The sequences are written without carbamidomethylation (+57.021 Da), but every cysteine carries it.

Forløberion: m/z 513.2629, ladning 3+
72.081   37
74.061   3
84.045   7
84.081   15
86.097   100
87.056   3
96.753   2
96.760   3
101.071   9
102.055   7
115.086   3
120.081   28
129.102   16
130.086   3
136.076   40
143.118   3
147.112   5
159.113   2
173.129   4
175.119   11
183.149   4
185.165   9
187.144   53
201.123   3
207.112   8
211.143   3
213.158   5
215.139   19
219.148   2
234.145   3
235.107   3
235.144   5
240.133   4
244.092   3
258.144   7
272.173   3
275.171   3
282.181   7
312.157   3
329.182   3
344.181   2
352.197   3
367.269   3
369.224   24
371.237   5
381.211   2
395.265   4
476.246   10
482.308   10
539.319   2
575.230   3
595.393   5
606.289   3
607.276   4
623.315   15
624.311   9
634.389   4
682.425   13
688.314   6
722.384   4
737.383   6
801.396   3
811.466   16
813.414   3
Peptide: KSEDDLLLQDFSK
Assignment confidence: near certain, 98%
Runners-up: none close
Mods: none; Formula: C67H108N16O25; Calculated monoisotopic mass: 1536.7672 Da; Precursor mass error: -0.2 ppm; Cleavages seen: 6 of 12; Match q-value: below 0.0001; Protein: Translocon-associated protein subunit gamma (TRIADDRAFT_57750, B3S0B2); Position in protein: 8-20; Neutral mass: 1536.767 Da; Stretches of unproven order: K1-D5, L8-D10
Fragment ions:
y1^2	74.061
imm. E-H2O	84.045
imm. K-NH3	84.081
imm. L/I	86.097
imm. Q	101.071
imm. E	102.055
imm. F	120.081
y1-H2O	129.102
y1-NH3	130.086
y1	147.112
y2	234.145
y3	381.211
b5	575.230
y5-H2O	606.289
y5-NH3	607.276
b6	688.314
y6	737.383
b7	801.396
Apparently also in the isolation window: TLESLLPPR, 2+, precursor 513.30. Ions: y1 175.119, b2 215.139, y2 272.173, b3 344.181, y3 369.224, y4 482.308, y5 595.393, y6 682.425, y7 811.466

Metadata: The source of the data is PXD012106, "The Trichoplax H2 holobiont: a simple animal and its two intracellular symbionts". Sample origin: Trichoplax sp. H2. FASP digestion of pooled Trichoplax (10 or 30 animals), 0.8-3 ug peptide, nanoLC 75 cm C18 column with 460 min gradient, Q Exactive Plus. Protease: trypsin. Fragmentation technique: HCD.